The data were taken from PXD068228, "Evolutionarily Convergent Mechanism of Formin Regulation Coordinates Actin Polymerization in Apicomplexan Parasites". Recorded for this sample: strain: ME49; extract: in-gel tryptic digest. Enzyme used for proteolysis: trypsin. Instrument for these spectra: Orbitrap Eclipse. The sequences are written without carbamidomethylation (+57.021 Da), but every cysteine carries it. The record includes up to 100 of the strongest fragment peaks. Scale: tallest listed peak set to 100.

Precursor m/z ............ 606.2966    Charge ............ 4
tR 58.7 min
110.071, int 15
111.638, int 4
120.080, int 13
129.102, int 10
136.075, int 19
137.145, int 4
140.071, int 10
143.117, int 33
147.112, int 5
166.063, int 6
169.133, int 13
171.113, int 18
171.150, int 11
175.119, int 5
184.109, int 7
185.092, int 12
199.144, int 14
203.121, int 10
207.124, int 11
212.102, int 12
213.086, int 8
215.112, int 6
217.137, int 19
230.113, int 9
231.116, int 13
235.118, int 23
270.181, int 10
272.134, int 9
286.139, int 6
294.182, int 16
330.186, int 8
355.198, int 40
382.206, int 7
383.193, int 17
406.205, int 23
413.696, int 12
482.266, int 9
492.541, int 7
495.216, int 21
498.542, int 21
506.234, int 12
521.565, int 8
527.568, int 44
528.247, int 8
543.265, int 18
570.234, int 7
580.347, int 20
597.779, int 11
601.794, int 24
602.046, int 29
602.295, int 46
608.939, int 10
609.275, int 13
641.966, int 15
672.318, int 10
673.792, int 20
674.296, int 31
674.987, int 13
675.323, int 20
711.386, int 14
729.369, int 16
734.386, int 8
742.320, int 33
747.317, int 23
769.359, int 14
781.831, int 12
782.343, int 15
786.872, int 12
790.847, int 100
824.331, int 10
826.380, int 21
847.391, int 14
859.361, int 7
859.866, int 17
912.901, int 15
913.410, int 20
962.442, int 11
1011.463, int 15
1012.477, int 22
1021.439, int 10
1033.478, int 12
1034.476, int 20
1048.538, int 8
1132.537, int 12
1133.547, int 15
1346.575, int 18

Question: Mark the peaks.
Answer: 175.119 = y1+ +R, 406.205 = y4+ +SSG, 543.265 = y5+ +H, 272.134 = y5++, 769.359 = y7+ +PE, 826.380 = y8+ +G, 413.696 = y8++, 1011.463 = y10+ +GQ, 506.234 = y10++, 1346.575 = y13+ +GYD, 673.792 = y13++, 742.320 = y14++ +H, 495.216 = y14+++, 790.847 = y15++ +P, 527.568 = y15+++, 847.391 = y16++ +L, 912.901 = y17++ +M, 608.939 = y17+++, 962.442 = y18++ +V, 641.966 = y18+++, 674.987 = y19+++ +V, 230.113 = b2+ +QT, 215.112 = y2-NH3+, 212.102 = b2-H2O+, 213.086 = b2-NH3+, 382.206 = b4-H2O+, 383.193 = b4-NH3+, 482.266 = b5-NH3+, 580.347 = b6-H2O+, 711.386 = b7-H2O+, 601.794 = p-H2O++++, 602.046 = p-NH3++++, 143.117 = internal-GI-CO, 171.113 = internal-GI, 171.150 = internal-VV-CO, 199.144 = internal-VV, 203.121 = internal-VM-CO, 207.124 = internal-PH-CO, 231.116 = internal-VM, 235.118 = internal-PH, 270.181 = internal-GIV, 330.186 = internal-VVM, 570.234 = internal-PHGYD, 110.071 = H immonium, 136.075 = Y immonium, 602.295 = p-NH3++++ isotope, 609.275 = y17+++ isotope, 674.296 = y13++ isotope, 675.323 = y19+++ isotope, 913.410 = y17++ isotope

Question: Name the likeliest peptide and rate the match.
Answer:
#1 QTGIVVMLPHGYDGQGPEHSSGR [secure, 99%]

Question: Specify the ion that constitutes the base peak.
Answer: The identity of the m/z 790.847 peak is y15++: the last 15 residues (PHGYDGQGPEHSSGR), charge 2+.

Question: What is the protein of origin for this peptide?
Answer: 2-oxoglutarate dehydrogenase, mitochondrial (TGME49_244200, S8F732), residues 844 to 866.

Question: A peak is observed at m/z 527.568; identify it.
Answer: That's y15+++ at m/z 527.568, in other words the last 15 residues (PHGYDGQGPEHSSGR), charge 3+.